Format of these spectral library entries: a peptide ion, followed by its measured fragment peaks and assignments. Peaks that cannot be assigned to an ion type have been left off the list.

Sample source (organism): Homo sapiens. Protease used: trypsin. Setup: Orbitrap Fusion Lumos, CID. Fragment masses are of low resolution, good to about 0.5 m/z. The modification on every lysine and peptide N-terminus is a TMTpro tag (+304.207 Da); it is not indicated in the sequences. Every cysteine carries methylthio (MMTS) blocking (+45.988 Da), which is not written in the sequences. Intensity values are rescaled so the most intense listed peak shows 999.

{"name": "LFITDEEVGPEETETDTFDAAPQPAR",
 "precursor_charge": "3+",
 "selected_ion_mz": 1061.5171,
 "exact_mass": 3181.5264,
 "mz": [343.2,418.3,565.3,568.3,569.3,639.3,640.3,678.4,710.4,779.4,825.4,826.4,894.5,929.0,938.0,957.5,966.7,972.4,1023.5,1073.5,1097.2,1106.5,1152.6,1153.6,1170.8,1171.5,1188.5,1189.6,1228.2,1237.5,1251.6,1252.6,1263.8,1272.9,1289.6,1290.5,1308.0,1308.7,1534.8,1893.9],
 "rel": [69,46,37,967,259,424,122,70,74,39,190,74,34,53,52,47,138,55,69,52,34,141,138,108,337,146,64,37,36,80,719,486,112,541,81,70,300,999,36,36],
 "assignment": ["y3","b1","b2","y5","y5 M+1","y6","y6 M+1","b3","y7","b4","y8","y8 M+1","b5","y17-H2O^2+","y17^2+","y18-H2O^2+","y18^2+","y9","b6","y10","b17-H2O^2+","b17^2+","b7","b7 M+1","b18-H2O^2+","y11-NH3","y11","y11 M+1","b19-H2O^2+","b19^2+","b8","b8 M+1","b20-H2O^2+","b20^2+","y12","y12 M+1","b21^2+","b9","b11","b14"]}
ID confidence: high, 99%

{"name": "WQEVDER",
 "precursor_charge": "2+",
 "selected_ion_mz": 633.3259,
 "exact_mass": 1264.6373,
 "mz": [286.2,304.2,491.3,518.3,619.4,620.5,624.4,748.4,775.4,847.4,962.5,963.5,1091.5,1092.5],
 "rel": [47,600,48,124,28,13,84,93,32,48,999,154,89,18],
 "assignment": ["y2-H2O","y2","b1","y4","b2","b2 M+1","precursor-H2O^2+","b3","y6","b4","b5","b5 M+1","b6","b6 M+1"]}
ID confidence: high, 99%

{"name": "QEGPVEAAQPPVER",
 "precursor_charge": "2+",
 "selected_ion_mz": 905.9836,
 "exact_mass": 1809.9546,
 "mz": [405.3,433.3,500.3,534.3,562.3,563.3,580.3,597.3,598.3,619.3,725.4,796.4,815.5,816.4,867.5,868.5,897.3,944.5,945.4,996.4,1015.5,1086.6,1186.6,1192.6,1193.6,1196.6,1214.6,1215.6,1249.6,1250.6,1378.7,1379.7,1507.8,1636.8,1637.7],
 "rel": [40,192,49,56,274,45,138,860,153,136,109,104,175,38,358,113,317,282,50,188,170,212,57,167,59,41,999,235,449,140,303,93,45,94,56],
 "assignment": ["a1","b1","y4","a2","b2","b2 M+1","y5-NH3","y5","y5 M+1","b3","y6","y7","b5","b5 M+1","y8","y8 M+1","precursor-H2O^2+","b6","b6 M+1","y9","b7","b8","a9","y11","y11 M+1","b9-H2O","b9","b9 M+1","y12","y12 M+1","y13","y13 M+1","b12","b13","b13 M+1"]}
ID confidence: high, 99%